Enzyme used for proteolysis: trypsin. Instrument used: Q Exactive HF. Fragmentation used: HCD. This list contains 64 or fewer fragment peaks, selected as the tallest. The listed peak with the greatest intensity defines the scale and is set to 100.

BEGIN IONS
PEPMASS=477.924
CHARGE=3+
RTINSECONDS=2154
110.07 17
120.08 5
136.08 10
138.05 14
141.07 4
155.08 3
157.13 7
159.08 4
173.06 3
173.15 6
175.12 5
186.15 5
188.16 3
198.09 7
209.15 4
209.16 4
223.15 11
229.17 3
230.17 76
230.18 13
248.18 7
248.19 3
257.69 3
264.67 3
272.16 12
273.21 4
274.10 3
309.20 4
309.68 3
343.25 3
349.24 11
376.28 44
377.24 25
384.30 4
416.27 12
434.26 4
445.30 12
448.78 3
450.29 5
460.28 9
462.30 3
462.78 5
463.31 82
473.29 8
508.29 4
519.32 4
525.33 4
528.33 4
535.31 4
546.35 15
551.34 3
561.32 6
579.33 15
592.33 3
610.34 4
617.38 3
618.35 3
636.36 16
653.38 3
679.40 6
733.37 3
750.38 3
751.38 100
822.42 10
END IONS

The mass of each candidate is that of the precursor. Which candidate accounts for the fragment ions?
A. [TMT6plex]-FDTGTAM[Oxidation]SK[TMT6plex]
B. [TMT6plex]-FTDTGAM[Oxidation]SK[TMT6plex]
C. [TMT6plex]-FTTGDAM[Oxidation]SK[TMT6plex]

Choice C ([TMT6plex]-FTTGDAM[Oxidation]SK[TMT6plex]).

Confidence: almost certain, 99%
Fragment annotation:
  120.08 F immonium
  141.07 internal TG-H2O
  159.08 internal TG
  173.06 internal GD
  223.15 y(2)-H2O 2+
  230.17 intact tag
  274.10 internal TGD
  349.24 a(1)
  376.28 y(1)
  377.24 b(1)
  445.30 y(2)-H2O
  450.29 a(2)
  460.28 b(2)-H2O
  463.31 y(2)
  546.35 y(3)-CH4SO
  551.34 a(3)
  561.32 b(3)-H2O
  579.33 b(3)
  592.33 y(3)-H2O
  610.34 y(3)
  617.38 y(4)-CH4SO
  618.35 b(4)-H2O
  636.36 b(4)
  733.37 b(5)-H2O
  751.38 b(5)
  822.42 b(6)